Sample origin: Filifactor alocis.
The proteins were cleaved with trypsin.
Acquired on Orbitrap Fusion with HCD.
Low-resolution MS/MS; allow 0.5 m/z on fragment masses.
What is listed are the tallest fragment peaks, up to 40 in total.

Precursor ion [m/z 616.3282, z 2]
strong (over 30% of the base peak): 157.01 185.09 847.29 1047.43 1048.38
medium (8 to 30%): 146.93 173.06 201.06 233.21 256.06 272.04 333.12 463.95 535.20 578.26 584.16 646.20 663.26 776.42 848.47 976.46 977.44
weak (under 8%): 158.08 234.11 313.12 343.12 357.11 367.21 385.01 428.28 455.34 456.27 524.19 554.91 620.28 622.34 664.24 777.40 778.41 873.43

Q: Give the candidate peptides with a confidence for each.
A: {"AIAEAIQAMWK": 0.99}

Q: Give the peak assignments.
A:
* 146.93 = y1
* 333.12 = y2
* 535.20 = y4
* 663.26 = y5
* 776.42 = y6
* 847.29 = y7
* 976.46 = y8
* 1047.43 = y9
* 524.19 = y9^2+
* 185.09 = b2
* 256.06 = b3
* 385.01 = b4
* 646.20 = y5-NH3
* 367.21 = b4-H2O
* 157.01 = a2
* 357.11 = a4
* 664.24 = y5 13C
* 777.40 = y6 13C
* 848.47 = y7 13C
* 977.44 = y8 13C
* 1048.38 = y9 13C